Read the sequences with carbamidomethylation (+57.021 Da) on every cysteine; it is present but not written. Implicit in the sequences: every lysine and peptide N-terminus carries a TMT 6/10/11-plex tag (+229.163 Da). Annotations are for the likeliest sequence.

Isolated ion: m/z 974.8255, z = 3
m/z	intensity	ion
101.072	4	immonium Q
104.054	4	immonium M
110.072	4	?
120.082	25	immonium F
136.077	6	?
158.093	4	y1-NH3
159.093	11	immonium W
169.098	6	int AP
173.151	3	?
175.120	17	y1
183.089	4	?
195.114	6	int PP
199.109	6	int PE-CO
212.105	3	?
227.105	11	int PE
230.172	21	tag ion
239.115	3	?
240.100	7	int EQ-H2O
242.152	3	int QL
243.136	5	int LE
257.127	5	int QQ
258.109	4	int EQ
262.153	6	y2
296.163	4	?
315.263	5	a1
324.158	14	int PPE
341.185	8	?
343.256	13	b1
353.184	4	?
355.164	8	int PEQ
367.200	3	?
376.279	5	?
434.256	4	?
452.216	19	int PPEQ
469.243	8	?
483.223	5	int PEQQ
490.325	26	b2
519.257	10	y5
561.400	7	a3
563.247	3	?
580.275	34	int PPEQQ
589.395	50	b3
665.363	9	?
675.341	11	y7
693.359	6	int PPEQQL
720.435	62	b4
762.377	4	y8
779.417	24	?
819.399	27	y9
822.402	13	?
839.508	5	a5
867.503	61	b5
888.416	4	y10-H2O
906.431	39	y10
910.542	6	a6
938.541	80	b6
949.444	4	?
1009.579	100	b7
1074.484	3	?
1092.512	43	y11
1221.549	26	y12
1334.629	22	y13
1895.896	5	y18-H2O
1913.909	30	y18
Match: LFVMFAAPPEQQLEWSGSGVEGASR, firm
Modifications: only the fixed ones
Formula: C129[13C]4H201N32[15N]O39S
Calculated mass: 2921.4585 Da
Precursor mass error: -1.3 ppm
Backbone bonds with an ion: 17 of 24
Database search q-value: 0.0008
Protein match: Leucine--tRNA ligase (leuS, Q0K707)
Residues: 1131-1155

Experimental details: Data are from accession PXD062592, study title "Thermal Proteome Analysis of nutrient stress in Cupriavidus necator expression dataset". Material from Cupriavidus necator H16 was analysed. Experimental condition: strain: H16; material: cells. Proteolysis: trypsin. Instrument for these spectra: Q Exactive. Processing: isotope clusters collapsed and converted to charge 1; other peaks left as measured.